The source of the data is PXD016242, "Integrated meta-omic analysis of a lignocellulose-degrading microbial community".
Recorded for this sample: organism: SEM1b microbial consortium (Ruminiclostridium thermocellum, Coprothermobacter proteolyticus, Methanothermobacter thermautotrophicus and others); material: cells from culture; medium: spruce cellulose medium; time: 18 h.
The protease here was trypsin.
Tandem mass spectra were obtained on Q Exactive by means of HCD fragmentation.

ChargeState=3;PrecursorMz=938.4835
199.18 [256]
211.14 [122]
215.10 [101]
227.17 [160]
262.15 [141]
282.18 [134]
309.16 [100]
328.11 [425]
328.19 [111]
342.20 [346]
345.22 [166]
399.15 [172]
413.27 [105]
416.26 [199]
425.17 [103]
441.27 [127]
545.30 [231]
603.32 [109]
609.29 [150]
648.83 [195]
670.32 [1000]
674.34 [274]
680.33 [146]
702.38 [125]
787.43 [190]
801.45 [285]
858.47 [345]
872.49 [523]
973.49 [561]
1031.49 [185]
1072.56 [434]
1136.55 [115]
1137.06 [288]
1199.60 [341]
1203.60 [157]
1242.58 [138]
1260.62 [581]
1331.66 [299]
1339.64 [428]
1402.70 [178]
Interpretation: SDISNLYIITSGPIPPNPAEMLNSNR (about even, 60%)
Precursor neutral mass: 2812.429 Da
Ion assignments:
- y12^2+, 670.32
- y12, 1339.64
- y9, 1031.49
- y11, 1242.58
- y5, 603.32